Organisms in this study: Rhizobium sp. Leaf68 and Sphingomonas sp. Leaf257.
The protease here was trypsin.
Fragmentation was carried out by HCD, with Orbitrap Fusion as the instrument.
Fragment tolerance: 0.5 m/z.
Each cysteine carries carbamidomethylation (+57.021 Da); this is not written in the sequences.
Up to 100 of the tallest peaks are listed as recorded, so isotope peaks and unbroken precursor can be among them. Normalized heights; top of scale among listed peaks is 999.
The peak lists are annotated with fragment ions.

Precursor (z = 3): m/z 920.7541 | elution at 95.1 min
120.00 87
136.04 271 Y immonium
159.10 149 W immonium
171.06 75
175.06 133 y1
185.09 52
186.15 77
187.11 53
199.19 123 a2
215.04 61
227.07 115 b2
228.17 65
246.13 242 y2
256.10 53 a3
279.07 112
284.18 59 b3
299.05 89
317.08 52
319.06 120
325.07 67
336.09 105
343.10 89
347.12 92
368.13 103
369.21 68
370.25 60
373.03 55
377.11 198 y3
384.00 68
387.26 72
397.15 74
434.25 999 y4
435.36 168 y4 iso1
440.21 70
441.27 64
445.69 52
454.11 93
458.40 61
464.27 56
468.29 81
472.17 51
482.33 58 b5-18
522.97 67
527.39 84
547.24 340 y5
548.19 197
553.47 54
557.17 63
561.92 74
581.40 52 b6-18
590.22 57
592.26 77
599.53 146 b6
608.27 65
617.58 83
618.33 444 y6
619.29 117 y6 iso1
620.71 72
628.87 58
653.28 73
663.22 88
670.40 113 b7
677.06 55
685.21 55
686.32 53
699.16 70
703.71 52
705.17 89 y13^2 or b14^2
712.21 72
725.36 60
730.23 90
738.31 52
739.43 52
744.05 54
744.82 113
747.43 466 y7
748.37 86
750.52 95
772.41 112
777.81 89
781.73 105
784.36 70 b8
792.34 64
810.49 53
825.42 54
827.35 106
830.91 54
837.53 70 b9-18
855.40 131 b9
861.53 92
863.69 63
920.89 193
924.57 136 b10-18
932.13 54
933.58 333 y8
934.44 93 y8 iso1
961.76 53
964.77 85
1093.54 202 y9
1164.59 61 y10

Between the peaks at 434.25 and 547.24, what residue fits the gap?
Difference 112.99, in line with leucine or isoleucine (L/I) (residue mass 113.08).

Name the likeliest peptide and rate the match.
LLGTDVANASMYDGSTACWEAIGMAR - near certain, 99%

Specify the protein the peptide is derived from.
Probable glycine dehydrogenase (decarboxylating) subunit 1 (gcvPA, A0ABU5LTW5, Sphingomonas sanguinis), residues 124 to 149.

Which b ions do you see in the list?
b2, b3, b6, b7, b8 and b9.

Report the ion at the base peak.
m/z 434.25 is identified as y4, representing the last 4 residues (GMAR), charge 1+.